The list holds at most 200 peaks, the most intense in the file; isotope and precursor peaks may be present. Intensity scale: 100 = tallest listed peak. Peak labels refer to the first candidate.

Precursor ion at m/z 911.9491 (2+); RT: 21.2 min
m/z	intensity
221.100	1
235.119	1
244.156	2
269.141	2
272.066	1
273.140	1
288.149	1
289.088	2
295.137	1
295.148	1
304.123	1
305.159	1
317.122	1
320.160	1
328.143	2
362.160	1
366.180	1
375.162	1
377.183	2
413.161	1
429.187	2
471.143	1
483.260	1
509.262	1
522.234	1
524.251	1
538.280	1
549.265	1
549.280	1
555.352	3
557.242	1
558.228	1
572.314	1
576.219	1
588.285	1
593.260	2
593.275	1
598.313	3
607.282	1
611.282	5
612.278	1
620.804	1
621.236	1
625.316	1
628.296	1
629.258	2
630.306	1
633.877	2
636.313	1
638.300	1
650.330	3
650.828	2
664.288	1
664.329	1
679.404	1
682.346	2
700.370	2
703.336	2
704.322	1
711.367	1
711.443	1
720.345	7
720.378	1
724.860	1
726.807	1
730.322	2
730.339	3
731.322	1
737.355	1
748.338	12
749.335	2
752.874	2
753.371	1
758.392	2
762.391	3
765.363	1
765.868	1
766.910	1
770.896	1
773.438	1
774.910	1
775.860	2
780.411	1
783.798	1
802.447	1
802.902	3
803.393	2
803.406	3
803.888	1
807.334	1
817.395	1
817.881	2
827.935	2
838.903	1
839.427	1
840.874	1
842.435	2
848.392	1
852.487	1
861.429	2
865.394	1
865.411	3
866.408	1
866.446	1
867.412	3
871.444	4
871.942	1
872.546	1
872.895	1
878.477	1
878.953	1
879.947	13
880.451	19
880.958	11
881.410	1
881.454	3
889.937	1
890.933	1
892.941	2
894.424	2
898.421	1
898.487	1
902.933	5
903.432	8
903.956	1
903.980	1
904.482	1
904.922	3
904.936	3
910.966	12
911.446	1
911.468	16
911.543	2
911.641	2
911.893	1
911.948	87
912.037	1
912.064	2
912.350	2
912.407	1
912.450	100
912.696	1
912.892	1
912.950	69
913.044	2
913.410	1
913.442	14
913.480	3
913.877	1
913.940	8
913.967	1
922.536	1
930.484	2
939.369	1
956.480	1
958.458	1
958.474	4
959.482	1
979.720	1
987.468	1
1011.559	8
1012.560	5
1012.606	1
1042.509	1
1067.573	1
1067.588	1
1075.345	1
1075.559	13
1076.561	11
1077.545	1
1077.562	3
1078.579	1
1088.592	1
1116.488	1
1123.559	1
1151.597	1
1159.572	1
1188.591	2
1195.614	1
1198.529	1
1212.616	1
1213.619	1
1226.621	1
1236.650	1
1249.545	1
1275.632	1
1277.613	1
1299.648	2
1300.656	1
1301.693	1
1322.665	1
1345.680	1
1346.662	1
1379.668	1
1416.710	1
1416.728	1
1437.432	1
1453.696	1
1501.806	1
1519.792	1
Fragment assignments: b3 at 320.160 | b4 at 377.183 | internal GFSH at 429.187 | b5 at 524.251 | y10(2+) at 538.280 | y5 at 549.280 | y6-CH4SO at 572.314 | b6-H2O at 593.275 | b6 at 611.282 | y6 at 636.313 | y12(2+) at 650.330 | y12(2+) isotope at 650.828 | b13-H2O(2+) at 664.329 | y7-CH4SO at 700.370 | a7 at 720.345 | b7-H2O at 730.339 | b7 at 748.338 | b7 isotope at 749.335 | y15-CH4SO(2+) at 770.896 | y15(2+) at 802.902 | y15(2+) isotope at 803.406 | y8-NH3 at 848.392 | y8 at 865.411 | y8 isotope at 866.408 | parent-CH4SO(2+) at 879.947 | parent-CH4SO(2+) isotope at 880.451 | parent-CH4SO(2+) 2nd isotope at 880.958 | parent-CH4SO(2+) 3rd isotope at 881.454 | parent-H2O(2+) at 902.933 | parent-NH3(2+) at 903.432 | parent(2+) at 911.948 | a9 at 930.484 | b9 at 958.474 | b9 isotope at 959.482 | y10-CH4SO at 1011.559 | y10-CH4SO isotope at 1012.560 | y10 at 1075.559 | y10 isotope at 1076.561 | y10 2nd isotope at 1077.562 | y11 at 1212.616 | y11 isotope at 1213.619 | y12 at 1299.648 | y12 isotope at 1300.656
Proposed sequence: FATGFSHPLTQSAVM(ox)GR [probable]
Mods: oxidation on M15
Chemical formula: C80H123N23O24S
Monoisotopic mass: 1821.8832 Da
Explained intensity: 38%
Backbone bonds with an ion: 9 of 16
Observed mass: 1821.884 Da
Residues the ladder does not order: F1-A2, P8-L9, T10-Q11, A13-R17

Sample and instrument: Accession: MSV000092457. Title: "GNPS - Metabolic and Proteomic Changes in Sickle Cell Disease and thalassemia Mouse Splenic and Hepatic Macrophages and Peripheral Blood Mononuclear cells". The sample is from Mus musculus. The sample: material: spleen macrophages; health: beta-thalassemia; genotype: Hbbth3/+ (heterozygous beta1/beta2 globin deletion). Proteins were digested with trypsin. Instrument used: timsTOF Pro 2.